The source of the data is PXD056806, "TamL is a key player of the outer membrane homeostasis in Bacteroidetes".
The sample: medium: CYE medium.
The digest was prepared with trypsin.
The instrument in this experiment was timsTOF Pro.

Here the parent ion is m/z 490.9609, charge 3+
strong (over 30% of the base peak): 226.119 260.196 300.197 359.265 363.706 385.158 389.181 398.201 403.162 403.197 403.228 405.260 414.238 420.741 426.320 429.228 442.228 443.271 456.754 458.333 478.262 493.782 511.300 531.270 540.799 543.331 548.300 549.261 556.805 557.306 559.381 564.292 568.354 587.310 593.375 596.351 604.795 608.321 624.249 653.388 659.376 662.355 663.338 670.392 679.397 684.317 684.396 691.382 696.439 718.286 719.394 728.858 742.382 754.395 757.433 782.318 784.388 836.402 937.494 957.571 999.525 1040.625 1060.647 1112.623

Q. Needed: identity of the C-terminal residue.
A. The residue is lysine (K).

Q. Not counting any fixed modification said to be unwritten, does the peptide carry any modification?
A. No reportable modification.

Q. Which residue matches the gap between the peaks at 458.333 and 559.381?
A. Observed difference: 101.048. Matching residue: threonine (T). Residue mass: 101.048.

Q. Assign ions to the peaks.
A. y2 +LK (260.196) | y3 +V (359.265) | y4 +V (458.333) | y5 +T (559.381) | y6 +H (696.439) | y7^2 +I (405.260) | y10^2 +KTF (593.375) | y12^2 +GD (679.397) | b4 (414.238) | b6 +TF (662.355) | b8^2 +IH (456.754) | b10 +TV (1112.623) | b10^2 (556.805) | y9-NH3 (1040.625) | y12-H2O^2 (670.392) | b7-H2O (757.433) | b10-NH3^2 (548.300) | b10^2+i (557.306)

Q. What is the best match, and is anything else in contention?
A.
1. IGDKTFIHTVVLK (confident, 99%)

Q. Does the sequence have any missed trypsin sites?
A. 1 (after K4).

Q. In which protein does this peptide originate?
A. Hypothetical lipoprotein (Fjoh_2510, A5FGY9), residues 297 to 309.

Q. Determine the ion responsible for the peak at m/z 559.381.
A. m/z 559.381 is y5: the last 5 residues (TVVLK), charge 1+.